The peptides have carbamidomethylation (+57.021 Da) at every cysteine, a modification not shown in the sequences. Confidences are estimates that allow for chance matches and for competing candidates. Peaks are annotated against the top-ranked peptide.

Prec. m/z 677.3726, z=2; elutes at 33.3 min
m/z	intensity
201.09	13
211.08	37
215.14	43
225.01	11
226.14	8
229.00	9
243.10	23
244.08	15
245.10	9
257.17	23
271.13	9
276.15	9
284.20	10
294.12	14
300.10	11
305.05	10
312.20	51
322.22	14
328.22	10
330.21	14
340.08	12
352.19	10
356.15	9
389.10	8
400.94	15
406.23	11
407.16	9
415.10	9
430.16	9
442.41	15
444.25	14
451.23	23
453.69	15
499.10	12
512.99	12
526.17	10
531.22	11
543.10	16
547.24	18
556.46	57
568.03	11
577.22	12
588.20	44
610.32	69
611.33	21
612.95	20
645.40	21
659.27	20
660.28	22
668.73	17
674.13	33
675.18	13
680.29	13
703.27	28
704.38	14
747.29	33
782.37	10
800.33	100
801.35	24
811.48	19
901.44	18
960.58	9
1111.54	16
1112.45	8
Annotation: y7+ (800.33), y10++ (556.46), a3+ (312.20), y5+ (588.20), a2+ (215.14), y6+ (703.27), y7+ M+1 (801.35), y8++ (451.23), b2+ (243.10), y11++ (612.95), y8+ (901.44), y10+ (1111.54), y6+ M+1 (704.38), b3+ (340.08), b2-H2O+ (225.01), y4+ (531.22), a5+ (526.17), y6++ (352.19), y7-H2O+ (782.37), y10+ M+1 (1112.45)
ID: ELPLTPN(deam)GKLDR, 0.98
Chemical formula: C59H100N16O20
Backbone bonds with an ion: 8 of 11
Precursor neutral mass: 1352.731 Da

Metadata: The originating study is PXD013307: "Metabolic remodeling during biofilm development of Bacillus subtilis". The sample is from Bacillus subtilis subsp. subtilis NCIB 3610 = ATCC 6051 = DSM 10. Time-resolved study of metabolic remodeling during pellicle biofilm development in Bacillus subtilis, combining metabolomics, transcriptomics and proteomics. Biofilm cells were sampled at time points from 8 to 32 hours of growth; these runs are proteomic analyses of late biofilm time points. The sample: strain: NCIB 3610; material: pellicle biofilm cells; time: 32 h. The protein sample was treated with trypsin for digestion. Fragment ions were generated by HCD. Fragment tolerance: 0.5 m/z.